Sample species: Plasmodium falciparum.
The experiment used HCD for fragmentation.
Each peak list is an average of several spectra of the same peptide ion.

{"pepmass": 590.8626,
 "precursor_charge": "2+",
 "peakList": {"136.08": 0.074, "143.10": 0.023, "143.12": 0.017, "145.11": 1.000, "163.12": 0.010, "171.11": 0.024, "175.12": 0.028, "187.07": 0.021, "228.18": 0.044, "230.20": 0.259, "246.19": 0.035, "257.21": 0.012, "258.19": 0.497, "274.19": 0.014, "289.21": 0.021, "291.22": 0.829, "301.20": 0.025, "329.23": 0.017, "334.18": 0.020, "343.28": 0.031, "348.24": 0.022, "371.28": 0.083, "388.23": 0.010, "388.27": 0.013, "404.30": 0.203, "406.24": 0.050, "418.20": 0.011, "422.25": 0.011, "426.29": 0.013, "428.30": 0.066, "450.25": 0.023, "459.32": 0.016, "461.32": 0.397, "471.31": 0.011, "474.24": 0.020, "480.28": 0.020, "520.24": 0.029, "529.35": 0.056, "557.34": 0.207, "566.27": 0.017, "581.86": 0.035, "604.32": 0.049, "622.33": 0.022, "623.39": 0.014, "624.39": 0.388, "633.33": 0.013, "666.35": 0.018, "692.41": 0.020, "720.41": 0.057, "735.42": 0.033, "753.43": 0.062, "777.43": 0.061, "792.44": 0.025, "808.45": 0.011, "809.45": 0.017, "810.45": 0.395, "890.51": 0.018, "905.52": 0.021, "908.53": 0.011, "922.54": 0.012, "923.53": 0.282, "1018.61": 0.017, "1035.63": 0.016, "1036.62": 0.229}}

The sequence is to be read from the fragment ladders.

The precursor has m/z 590.8626 and charge 2+, which gives a neutral mass of 1179.711 Da.

Series: y; read from: C-terminus; start: water plus a proton (19.018):
y1 291.22: +272.20 = K(+144.10)
y2 404.30: +113.08 = L/I
y3 461.32: +57.02 = G
y4 624.39: +163.07 = Y
y5 753.43: +129.04 = E
y6 810.45: +57.02 = G
y7 923.53: +113.08 = L/I
Subtract the last y ion from the whole peptide (MH+): 257.19 = L/I with the terminal +144.10

Reading from the N-terminal end, the b series starts at a proton (1.007):
b1 258.19: +257.18 = L/I with the terminal +144.10
b2 371.28: +113.09 = L/I
b3 428.30: +57.02 = G
b4 557.34: +129.04 = E
b5 720.41: +163.07 = Y
b6 777.43: +57.02 = G
b7 890.51: +113.08 = L/I
Subtract the last b ion from the whole peptide (MH+, less water): 272.20 = K(+144.10)

Match = (+144.10)-LIGEYGLK(+144.10), mass (calc.) = 1179.711 Da. These steps cannot tell L from I.

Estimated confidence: high
Explained peaks: Imm-Y 136.08, int. IG-CO 143.12, intact tag 145.11, int. IG 171.11, int. GE 187.07, a1 230.20, b1 258.19, y1-NH3 274.19, y1 291.22, int. YGL 334.18, a2 343.28, b2 371.28, y2 404.30, b3 428.30, y3 461.32, a4 529.35, b4 557.34, parent-H2O(2+) 581.86, y4 624.39, a5 692.41, b5 720.41, y5-H2O 735.42, y5 753.43, b6 777.43, y6-H2O 792.44, y6 810.45, b7 890.51, y7-H2O 905.52, y7 923.53